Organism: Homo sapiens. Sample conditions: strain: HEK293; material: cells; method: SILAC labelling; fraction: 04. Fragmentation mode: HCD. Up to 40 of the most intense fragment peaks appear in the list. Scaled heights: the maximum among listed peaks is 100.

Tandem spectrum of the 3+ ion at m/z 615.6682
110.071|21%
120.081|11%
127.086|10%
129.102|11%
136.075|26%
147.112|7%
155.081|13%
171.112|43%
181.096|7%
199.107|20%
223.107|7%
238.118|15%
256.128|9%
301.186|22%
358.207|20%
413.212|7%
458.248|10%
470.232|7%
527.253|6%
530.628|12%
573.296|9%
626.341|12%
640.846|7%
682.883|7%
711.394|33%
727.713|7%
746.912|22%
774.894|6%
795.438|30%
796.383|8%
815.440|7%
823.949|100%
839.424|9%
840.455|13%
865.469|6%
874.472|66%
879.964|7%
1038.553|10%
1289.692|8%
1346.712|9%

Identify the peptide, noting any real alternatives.
1) PTGPAGLGRPTPGLSQGPGK	99%

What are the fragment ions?
147.11 [y1], 301.19 [y3], 358.21 [y4], 573.30 [y6], 840.46 [y9], 1038.55 [y11], 626.34 [y13^2+], 682.88 [y14^2+], 711.39 [y15^2+], 746.91 [y16^2+], 795.44 [y17^2+], 530.63 [y17^3+], 823.95 [y18^2+], 874.47 [y19^2+], 199.11 [b2], 256.13 [b3], 129.10 [y1-H2O], 815.44 [y18-NH3^2+], 865.47 [y19-H2O^2+], 181.10 [b2-H2O], 238.12 [b3-H2O], 171.11 [a2], 127.09 [internal GP-CO], 155.08 [internal GP]